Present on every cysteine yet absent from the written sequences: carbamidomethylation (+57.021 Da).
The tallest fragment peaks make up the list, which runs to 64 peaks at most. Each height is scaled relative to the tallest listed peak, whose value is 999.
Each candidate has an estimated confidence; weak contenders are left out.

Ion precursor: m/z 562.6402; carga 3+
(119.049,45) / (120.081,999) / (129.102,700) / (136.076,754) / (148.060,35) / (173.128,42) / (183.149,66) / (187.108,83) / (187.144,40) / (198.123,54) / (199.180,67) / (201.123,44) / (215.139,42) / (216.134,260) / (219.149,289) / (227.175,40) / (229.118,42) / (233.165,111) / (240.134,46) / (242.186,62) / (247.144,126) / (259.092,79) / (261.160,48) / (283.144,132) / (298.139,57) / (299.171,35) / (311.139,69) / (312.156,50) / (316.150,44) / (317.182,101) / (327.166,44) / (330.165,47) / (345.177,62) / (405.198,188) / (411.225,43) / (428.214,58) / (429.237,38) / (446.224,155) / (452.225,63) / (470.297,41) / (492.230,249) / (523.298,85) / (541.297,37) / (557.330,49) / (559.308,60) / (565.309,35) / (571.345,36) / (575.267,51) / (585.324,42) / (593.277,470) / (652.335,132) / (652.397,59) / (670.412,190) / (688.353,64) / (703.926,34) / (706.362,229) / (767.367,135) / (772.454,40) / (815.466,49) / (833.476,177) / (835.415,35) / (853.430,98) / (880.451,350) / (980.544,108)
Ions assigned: {"y1 +E": 148.060, "y3 +KE": 405.198, "y4 +S": 492.230, "y5 +T": 593.277, "y6 +L": 706.362, "y7 +F": 853.430, "b2 +IK": 242.186, "b4 +LD": 470.297, "b5 +T": 571.345, "b6 +V": 670.412, "b7 +Y": 833.476, "b8 +F": 980.544, "y2-H2O": 259.092, "y5-H2O": 575.267, "y6-H2O": 688.353, "y7-H2O": 835.415, "b6-H2O": 652.397, "b7-H2O": 815.466, "int TV-CO": 173.128, "int LT-CO": 187.144, "int SK-H2O": 198.123, "int TV": 201.123, "int LT": 215.139, "int SK": 216.134, "int LD": 229.118, "int FL-CO": 233.165, "int FL": 261.160, "int YF-CO": 283.144, "int DTV-H2O": 298.139, "int TSK-H2O": 299.171, "int YF": 311.139, "int LDT-H2O": 312.156, "int DTV": 316.150, "int TSK": 317.182, "int SKE-H2O": 327.166, "int LDT": 330.165, "int SKE": 345.177, "int LDTV": 429.237, "int TSKE": 446.224, "immonium F": 120.081, "immonium Y": 136.076}
Top candidate: IKLDTVYFLTSKEE
Chance of being right: 98%
Mods: none
Calculated monoisotopic mass: 1684.8924 Da
Error: +3.8 ppm
Explained intensity: 68%
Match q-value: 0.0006
Protein match: Peptidase M16 domain protein (Cthe_0986, A3DE39)
Neutral mass: 1684.899 Da
Order not fixed by the main ion series: I1-K2, L3-D4, K12-E13

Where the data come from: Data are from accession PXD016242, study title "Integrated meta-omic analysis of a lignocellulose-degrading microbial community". Recorded for this sample: organism: SEM1b microbial consortium (Ruminiclostridium thermocellum, Coprothermobacter proteolyticus, Methanothermobacter thermautotrophicus and others); material: cells from culture; medium: spruce cellulose medium; time: 23 h. Digestion protease: trypsin. The spectra come from Q Exactive, and fragmentation was by HCD.